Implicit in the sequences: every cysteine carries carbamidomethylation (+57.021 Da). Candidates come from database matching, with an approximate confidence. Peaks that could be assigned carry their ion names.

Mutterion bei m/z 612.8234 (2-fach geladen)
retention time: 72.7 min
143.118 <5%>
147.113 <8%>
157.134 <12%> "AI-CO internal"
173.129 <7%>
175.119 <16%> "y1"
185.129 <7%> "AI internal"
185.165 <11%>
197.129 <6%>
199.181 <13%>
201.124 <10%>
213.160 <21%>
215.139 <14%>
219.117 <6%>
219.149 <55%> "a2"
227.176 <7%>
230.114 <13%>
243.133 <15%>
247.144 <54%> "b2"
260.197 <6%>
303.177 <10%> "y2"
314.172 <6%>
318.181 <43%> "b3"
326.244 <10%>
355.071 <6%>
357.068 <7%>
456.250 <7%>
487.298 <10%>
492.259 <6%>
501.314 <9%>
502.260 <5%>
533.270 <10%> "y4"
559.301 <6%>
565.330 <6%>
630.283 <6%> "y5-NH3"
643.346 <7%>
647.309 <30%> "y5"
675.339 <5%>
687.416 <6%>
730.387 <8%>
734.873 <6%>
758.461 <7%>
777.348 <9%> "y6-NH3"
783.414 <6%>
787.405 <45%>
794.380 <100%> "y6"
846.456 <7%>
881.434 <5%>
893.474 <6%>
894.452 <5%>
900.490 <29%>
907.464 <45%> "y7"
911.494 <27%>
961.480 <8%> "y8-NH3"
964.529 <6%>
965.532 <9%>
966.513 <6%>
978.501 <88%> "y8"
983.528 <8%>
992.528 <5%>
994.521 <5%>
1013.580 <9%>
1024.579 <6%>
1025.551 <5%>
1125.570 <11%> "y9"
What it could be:
1. VFAIFNTEQR: very strong, 99%
Molecular formula: C56H85N15O16
Calculated monoisotopic mass: 1223.6299 Da
Backbone bonds with an ion: 8 of 9
Organism: Homo sapiens

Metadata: The sample derives from Homo sapiens. Fragmentation | HCD.